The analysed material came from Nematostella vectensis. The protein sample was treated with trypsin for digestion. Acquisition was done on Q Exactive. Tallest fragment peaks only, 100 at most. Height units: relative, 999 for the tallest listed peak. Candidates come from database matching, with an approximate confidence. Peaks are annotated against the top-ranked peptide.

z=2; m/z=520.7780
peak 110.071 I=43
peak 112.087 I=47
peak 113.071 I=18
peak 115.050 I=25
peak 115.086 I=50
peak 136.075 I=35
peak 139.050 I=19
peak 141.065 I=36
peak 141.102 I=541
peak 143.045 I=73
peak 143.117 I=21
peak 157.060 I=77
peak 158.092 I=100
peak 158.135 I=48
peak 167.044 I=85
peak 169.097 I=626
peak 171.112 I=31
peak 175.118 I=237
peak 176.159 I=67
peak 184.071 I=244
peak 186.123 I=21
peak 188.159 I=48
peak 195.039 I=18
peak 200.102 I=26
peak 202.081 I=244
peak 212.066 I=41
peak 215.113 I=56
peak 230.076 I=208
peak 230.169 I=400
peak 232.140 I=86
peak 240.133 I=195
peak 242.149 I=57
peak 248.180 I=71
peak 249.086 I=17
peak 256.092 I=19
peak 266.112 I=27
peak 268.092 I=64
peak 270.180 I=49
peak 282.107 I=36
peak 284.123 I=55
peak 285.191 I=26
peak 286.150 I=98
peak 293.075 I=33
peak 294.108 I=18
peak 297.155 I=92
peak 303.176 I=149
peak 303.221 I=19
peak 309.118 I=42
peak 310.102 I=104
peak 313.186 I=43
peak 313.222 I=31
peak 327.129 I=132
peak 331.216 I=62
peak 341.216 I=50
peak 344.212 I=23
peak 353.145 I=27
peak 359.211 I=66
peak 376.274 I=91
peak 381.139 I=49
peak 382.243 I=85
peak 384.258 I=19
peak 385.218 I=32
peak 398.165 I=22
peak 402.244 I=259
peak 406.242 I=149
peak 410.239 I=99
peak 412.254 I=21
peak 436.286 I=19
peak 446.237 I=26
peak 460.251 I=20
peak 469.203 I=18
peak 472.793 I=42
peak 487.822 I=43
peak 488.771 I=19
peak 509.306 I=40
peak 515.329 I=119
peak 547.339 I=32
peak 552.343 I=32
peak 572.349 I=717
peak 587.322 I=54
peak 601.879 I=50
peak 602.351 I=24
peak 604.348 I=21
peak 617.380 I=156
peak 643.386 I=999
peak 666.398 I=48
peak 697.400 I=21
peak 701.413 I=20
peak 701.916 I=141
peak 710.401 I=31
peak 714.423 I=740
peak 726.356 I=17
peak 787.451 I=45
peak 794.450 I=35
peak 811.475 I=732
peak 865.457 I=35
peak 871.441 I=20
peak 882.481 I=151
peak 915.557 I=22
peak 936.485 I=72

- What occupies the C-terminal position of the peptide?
  Residue: arginine (R).

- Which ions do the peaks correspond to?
  112.087,imm(R-NH3)
141.102,PA-CO internal
143.117,GL-CO internal
158.092,y1-NH3
169.097,PA internal
171.112,GL internal
175.118,y1
200.102,AAG internal
202.081,a2
212.066,b2-H2O
215.113,y2-NH3
230.076,b2
232.140,y2
240.133,PAA internal
242.149,AGL internal
270.180,GLV internal
284.123,DPA internal
286.150,y3-NH3
297.155,PAAG internal
303.176,y3
309.118,b3-H2O
310.102,b3-NH3
313.186,AAGL internal
327.129,b3
341.216,AGLV internal
381.139,b4-NH3
385.218,y4-NH3
398.165,b4
402.244,y4
406.242,y9^2
410.239,PAAGL internal
469.203,b5
509.306,PAAGLV internal
515.329,y5
572.349,y6
643.386,y7
697.400,y8-NH3
714.423,y8
794.450,y9-NH3
811.475,y9

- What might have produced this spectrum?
  - NDPAAGLVAGR	confident